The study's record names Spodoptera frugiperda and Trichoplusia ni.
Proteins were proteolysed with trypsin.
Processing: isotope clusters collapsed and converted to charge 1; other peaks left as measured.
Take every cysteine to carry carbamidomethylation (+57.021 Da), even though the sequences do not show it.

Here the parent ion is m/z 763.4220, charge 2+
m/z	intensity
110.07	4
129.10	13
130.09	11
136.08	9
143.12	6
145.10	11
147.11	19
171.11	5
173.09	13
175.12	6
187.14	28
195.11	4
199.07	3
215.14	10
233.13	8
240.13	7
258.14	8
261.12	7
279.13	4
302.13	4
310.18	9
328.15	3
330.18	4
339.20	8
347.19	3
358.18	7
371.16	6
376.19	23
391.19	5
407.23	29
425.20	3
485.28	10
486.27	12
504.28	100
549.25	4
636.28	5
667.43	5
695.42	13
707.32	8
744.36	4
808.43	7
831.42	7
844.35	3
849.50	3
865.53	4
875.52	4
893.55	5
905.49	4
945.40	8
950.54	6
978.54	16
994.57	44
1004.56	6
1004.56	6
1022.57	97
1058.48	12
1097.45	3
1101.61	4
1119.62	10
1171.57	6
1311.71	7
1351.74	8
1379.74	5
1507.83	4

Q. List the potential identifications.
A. TLGGRPLPTEPPYK [firm]

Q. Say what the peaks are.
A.
y1	147.11
y2	310.18
y3	407.23
y4	504.28
y7	831.42
y12	1311.71
b2	215.14
b5	485.28
b7	695.42
b10	1022.57
b11	1119.62
b13	1379.74
y1-H2O	129.10
y1-NH3	130.09
y4-H2O	486.27
b9-H2O	875.52
b10-H2O	1004.56
b11-H2O	1101.61
a2	187.14
a7	667.43
a10	994.57
a13	1351.74
int. LG-CO	143.12
int. LG	171.11
int. PP	195.11
int. PY-CO	233.13
int. PY	261.12
int. PTE	328.15
int. PPY	358.18
int. PTEP	425.20
immonium Y	136.08

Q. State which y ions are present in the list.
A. y1, y2, y3, y4, y7 and y12.